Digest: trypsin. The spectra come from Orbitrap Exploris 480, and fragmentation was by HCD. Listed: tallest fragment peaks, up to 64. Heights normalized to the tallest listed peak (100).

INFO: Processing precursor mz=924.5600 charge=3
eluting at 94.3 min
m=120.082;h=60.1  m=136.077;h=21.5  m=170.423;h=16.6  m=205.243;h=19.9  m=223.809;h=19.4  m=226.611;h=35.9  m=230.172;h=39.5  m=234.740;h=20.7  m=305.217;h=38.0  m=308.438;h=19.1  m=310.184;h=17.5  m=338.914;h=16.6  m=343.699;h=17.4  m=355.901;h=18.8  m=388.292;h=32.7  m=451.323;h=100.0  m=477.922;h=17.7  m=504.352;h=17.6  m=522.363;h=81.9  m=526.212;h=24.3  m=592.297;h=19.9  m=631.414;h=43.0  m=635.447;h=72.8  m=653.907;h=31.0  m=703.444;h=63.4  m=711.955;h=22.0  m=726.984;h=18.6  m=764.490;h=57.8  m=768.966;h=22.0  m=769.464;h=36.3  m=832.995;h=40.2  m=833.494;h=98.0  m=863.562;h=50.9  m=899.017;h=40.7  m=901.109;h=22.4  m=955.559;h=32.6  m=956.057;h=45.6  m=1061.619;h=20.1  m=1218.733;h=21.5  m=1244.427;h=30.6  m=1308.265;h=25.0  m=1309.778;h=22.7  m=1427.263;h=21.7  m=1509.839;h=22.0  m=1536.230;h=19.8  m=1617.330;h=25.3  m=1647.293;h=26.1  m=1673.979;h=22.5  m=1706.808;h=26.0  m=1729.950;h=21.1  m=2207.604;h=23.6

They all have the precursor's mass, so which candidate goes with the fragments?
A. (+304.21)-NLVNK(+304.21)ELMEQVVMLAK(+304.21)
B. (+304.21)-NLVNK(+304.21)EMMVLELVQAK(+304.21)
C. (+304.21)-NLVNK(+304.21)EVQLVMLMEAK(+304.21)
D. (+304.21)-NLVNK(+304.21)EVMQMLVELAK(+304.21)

D, that is, (+304.21)-NLVNK(+304.21)EVMQMLVELAK(+304.21). The matched b and y ions number 5 for A, 6 for B, 5 for C and 10 for D.

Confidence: near certain, 99%
Peaks accounted for: tag ion 305.217, y1 451.323, a2 504.352, y2 522.363, b3 631.414, y3 635.447, b6++ 653.907, b7++ 703.444, y4 764.490, b8++ 768.966, b8++ M+1 769.464, b9++ 832.995, y5 863.562, y8-NH3 1218.733